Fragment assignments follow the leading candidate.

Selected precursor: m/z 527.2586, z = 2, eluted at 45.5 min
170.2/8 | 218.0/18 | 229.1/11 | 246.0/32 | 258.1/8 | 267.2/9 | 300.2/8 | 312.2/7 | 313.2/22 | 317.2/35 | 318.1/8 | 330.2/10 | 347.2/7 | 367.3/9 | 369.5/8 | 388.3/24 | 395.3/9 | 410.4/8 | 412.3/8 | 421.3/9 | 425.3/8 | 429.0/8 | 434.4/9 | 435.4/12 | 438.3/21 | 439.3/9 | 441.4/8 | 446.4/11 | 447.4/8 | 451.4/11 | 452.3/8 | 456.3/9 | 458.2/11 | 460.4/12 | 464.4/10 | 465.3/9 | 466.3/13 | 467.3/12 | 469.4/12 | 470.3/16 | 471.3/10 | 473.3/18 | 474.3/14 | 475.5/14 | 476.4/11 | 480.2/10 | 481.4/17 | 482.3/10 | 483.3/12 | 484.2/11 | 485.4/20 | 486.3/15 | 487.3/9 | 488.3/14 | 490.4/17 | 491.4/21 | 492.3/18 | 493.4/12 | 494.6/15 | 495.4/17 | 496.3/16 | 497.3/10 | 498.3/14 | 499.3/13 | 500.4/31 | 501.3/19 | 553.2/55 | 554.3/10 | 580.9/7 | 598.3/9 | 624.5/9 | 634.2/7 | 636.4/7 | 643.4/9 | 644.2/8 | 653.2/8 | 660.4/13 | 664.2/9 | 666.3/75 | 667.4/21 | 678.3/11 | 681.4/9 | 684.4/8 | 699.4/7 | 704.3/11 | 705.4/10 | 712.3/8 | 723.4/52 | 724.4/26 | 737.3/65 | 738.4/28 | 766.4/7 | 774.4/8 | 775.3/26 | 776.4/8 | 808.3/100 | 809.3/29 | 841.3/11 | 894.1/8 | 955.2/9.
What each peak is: 218.0: a2; 229.1: b2-NH3; 246.0: b2; 300.2: b3-NH3; 317.2: b3; 367.3: y3; 369.5: y7++; 388.3: b4; 438.3: y4; 439.3: y4 isotope; 553.2: y5; 554.3: y5 isotope; 598.3: b6-H2O; 666.3: y6; 667.4: y6 isotope; 737.3: y7; 738.4: y7 isotope; 808.3: y8; 809.3: y8 isotope
Matches:
#1 NMAALDAADR[Label:13C(6)] (very high)
PTMs: a heavy SILAC label on R10; Elemental formula: C35[13C]6H70N14O16S; Theoretical neutral mass: 1052.5016 Da; Share of listed intensity explained: 37%; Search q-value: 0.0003; Organism: Homo sapiens

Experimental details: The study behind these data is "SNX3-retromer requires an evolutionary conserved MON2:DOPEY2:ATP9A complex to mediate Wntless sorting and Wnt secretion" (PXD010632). Taxon: Homo sapiens. Recorded for this sample: strain: RPE-1; material: cell lysate; extract: GFP nanotrap immunoprecipitation; silac channels: GFP (light), GFP-SNX3 (medium), GFP-SNX12 (heavy). For digestion, trypsin was used. The peptide ions were fragmented by CID; the mass spectrometer was LTQ Orbitrap Velos. Fragment tolerance: 0.5 m/z.